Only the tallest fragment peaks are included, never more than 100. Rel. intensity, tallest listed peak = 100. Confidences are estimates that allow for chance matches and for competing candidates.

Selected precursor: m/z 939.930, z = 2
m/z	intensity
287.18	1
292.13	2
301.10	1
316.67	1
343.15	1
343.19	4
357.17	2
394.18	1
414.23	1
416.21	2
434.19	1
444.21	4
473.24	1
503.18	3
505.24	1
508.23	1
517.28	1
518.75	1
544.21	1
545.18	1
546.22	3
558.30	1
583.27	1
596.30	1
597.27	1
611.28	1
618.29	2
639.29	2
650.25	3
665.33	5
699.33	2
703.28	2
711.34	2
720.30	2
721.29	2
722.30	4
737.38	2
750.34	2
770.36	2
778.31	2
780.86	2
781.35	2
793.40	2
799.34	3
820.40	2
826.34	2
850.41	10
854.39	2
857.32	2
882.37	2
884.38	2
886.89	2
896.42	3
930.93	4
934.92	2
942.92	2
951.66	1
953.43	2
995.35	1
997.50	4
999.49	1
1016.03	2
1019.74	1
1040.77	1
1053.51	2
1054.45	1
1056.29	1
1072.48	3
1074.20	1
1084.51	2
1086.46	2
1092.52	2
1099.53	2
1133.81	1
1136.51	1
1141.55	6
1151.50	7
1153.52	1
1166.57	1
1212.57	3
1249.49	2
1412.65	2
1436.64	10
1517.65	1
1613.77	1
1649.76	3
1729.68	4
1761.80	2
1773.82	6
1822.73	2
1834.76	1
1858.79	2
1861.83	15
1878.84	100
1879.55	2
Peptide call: GNFGGSFAGSFGGAGGHAPGVA, 0.99
Chemical formula: C83H115N25O26 | Bonds covered: 11 of 21 | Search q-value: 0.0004 | From protein: Heterogeneous nuclear ribonucleoprotein M (Hnrnpm, Q9D0E1) | Taxon: Mus musculus | Neutral mass: 1877.845 Da | Cleavage: one end was not made by the enzyme | Residues the ladder does not order: G1-N2, G4-F7, G13-A14, G15-H17, P19-A22
Interpreted peaks:
1878.84 precursor
850.41 y(11)
1141.55 y(14)
665.33 y(8)
997.50 y(12)
930.93 precursor-H2O^2
343.19 y(4)
1212.57 y(15)
650.25 b(7)-NH3
503.18 b(6)-NH3
721.29 b(8)-NH3
1084.51 y(13)
886.89 b(21)-NH3^2
720.30 b(8)-H2O
793.40 y(10)
780.86 y(19)^2
882.37 b(10)
854.39 y(20)^2
1086.46 b(12)
778.31 b(9)-NH3
414.23 y(5)

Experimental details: Source organism: Mus musculus. Proteins were proteolysed with trypsin. Tandem mass spectra were obtained on timsTOF Pro. Note that fragments of known charge are reported as if singly charged.